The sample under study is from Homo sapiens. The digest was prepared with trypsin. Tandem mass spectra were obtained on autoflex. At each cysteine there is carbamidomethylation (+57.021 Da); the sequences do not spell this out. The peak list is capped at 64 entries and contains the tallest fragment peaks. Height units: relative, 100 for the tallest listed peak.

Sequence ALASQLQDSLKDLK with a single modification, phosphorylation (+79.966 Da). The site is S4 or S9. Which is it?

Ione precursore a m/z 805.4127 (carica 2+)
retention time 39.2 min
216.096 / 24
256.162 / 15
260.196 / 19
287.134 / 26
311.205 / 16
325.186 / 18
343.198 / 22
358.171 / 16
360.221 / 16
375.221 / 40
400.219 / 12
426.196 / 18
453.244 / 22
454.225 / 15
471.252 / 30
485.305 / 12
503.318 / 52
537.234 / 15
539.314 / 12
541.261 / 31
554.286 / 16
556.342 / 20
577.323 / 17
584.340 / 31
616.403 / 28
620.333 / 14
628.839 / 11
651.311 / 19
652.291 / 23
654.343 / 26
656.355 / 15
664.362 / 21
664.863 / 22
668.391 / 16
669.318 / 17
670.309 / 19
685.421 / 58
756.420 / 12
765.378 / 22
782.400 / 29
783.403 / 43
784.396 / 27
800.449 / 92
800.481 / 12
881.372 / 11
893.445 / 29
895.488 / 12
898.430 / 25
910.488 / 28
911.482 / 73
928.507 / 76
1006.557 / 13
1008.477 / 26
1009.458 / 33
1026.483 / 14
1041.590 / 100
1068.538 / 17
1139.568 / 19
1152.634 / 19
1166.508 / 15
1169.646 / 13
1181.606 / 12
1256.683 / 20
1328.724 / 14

S9, not S4, is consistent with b5 at 471.252, b6 at 584.340 and y6 at 783.403. Modified at S9: ALASQLQDS[Phospho]LKDLK.

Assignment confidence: high
Fragment matches:
ion	m/z
SQ internal	216.10
b3	256.16
y2	260.20
ASQ internal	287.13
b4-H2O	325.19
b4	343.20
y3	375.22
LASQ internal	400.22
b5-H2O	453.24
b5-NH3	454.23
b5	471.25
y4-H2O	485.31
y4	503.32
a6	556.34
b6	584.34
y5	616.40
y11-H3PO4++	628.84
y12-H3PO4++	664.36
y12-H3PO4++ iso1	664.86
y11-NH3++	669.32
y6-H3PO4	685.42
prec-H3PO4++	756.42
y6-H2O	765.38
y6	783.40
y7-H3PO4	800.45
y7	898.43
y8-H3PO4	928.51
y8-H2O	1008.48
y8-NH3	1009.46
y8	1026.48
y9-H3PO4	1041.59
y9	1139.57
y10-H3PO4	1169.65
y11-H3PO4	1256.68